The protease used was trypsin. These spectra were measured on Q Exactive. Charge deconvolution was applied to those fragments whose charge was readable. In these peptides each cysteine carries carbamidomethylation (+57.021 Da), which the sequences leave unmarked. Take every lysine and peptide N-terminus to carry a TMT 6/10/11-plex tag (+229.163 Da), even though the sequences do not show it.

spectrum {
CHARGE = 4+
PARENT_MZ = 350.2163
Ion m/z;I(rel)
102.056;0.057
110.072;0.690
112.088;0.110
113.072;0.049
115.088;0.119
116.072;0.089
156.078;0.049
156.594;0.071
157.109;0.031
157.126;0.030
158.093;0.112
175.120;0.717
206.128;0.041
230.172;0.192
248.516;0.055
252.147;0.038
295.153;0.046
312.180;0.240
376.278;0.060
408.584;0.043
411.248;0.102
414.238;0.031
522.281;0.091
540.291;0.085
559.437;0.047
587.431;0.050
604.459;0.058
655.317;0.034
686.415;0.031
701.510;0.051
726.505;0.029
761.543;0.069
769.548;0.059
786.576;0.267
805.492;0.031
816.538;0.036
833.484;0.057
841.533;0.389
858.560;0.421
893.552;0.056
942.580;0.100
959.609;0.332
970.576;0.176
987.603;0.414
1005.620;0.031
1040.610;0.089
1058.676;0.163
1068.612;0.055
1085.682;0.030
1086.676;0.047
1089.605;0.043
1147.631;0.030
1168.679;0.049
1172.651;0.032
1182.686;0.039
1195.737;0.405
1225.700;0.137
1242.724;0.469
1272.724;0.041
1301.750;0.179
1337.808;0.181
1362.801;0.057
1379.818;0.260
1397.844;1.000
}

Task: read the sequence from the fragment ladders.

Since the precursor at m/z 350.2163 has charge 4+, its neutral mass is 1396.836 Da.

Starting from water plus a proton (19.018), the y series reads from the C-terminus:
y1 175.120: +156.102 = R
y2 312.180: +137.060 = H
y3 411.248: +99.068 = V
y4 540.291: +129.043 = E
y5 655.317: +115.026 = D
Last y ion to MH+: 742.53 = perhaps K(+229.16) + R, after taking off the terminal +229.16 (order unknown)

From a start of one proton (1.007), the b ions read from the N-terminal end:
b1 587.431: +586.424 = K(+229.16) with the terminal +229.16
b3 858.560: +271.129 = perhaps D + R (order unknown)
b4 987.603: +129.043 = E
b5 1086.676: +99.073 = V
Beyond the last b ion, up to the whole peptide (MH+, less water): 293.16 = perhaps H + R (order unknown)

The complement of y 655.317 lies 156.10 from b 587.431: R

Peptide: KRDEVHR | calculated mass: 1396.830 Da.

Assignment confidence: 99%
Annotated peaks: y1 at 175.12; y2 at 312.18; y2^2+ at 156.59; y3 at 411.25; y3^2+ at 206.13; y4 at 540.29; y5 at 655.32; b1 at 587.43; b2^3+ at 248.52; b3 at 858.56; b4 at 987.60; b5 at 1086.68; b6^3+ at 408.58; y1-H2O at 157.11; y1-NH3 at 158.09; y2-NH3 at 295.15; y4-H2O at 522.28; b2-NH3 at 726.51; b3-NH3 at 841.53; b4-NH3 at 970.58; a1 at 559.44; a4 at 959.61; a5 at 1058.68; precursor at 1397.84; immonium E at 102.06; immonium H at 110.07; immonium R-NH3 at 112.09; whole tag at 230.17